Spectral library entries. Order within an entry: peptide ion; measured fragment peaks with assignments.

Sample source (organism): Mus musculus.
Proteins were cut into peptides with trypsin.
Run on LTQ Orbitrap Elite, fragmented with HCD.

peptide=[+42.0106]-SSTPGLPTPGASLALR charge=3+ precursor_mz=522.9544
120.081 44
129.102 24
133.086 13
136.076 14
143.082 16
155.082 33 internal PG
159.113 42
171.113 9 internal GL
173.129 13 internal SL-CO
175.119 13 y1+
178.281 15
187.108 11
199.071 9 b2-H2O+
199.108 10 internal TP
201.124 15 internal SL
254.114 12
268.166 31 internal PGL
282.109 9
300.120 34 b3-H2O+
359.241 13 y3+
392.738 100 y8++
448.256 13
466.268 14 internal PGLPT
472.326 10 y4+
482.783 8 y10-H2O++
484.926 10
485.261 13
491.788 9 y10++
549.267 16
559.357 26 y5+
616.361 13 y13-H2O++
625.367 27 y13++
630.394 13 y6+
656.338 35
687.415 37 y7+
726.881 10
727.382 12
784.468 69 y8+
857.382 14
982.569 44 y10+
Conf.: almost certain